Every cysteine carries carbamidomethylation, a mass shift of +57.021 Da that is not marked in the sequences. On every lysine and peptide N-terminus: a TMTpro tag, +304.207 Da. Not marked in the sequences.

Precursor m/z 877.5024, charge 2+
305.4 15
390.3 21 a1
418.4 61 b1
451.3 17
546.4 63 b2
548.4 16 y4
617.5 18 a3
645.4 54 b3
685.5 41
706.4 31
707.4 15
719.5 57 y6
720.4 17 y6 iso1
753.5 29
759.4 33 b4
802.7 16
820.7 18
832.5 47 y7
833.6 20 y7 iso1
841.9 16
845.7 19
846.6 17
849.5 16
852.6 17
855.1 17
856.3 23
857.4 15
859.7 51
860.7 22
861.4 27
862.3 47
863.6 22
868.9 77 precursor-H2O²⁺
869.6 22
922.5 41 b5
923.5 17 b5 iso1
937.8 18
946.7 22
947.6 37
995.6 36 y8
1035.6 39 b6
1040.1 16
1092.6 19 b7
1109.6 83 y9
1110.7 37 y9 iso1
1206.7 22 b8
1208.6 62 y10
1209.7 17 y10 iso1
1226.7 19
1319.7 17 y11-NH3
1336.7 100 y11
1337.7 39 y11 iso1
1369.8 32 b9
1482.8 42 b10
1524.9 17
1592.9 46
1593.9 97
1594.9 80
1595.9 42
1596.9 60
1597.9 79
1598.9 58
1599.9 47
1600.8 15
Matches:
#1 LQVNYLGNYIPR - 0.99
Modifications: only the fixed ones
Calculated monoisotopic mass: 1752.9847 Da
Error: +3.1 ppm
Cleavages seen: 10 of 11
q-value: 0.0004
Source protein: Procollagen-lysine,2-oxoglutarate 5-dioxygenase 1 (Plod1, Q63321)
Taxon: Rattus norvegicus
Measured neutral mass: 1752.990 Da

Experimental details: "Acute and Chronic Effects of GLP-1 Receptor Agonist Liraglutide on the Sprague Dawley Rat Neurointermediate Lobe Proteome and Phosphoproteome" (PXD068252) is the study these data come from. Taxonomy: Rattus norvegicus. Protease: trypsin. Tandem mass spectra were obtained on Orbitrap Fusion Lumos by means of CID fragmentation. Low-resolution MS/MS; allow 0.5 m/z on fragment masses.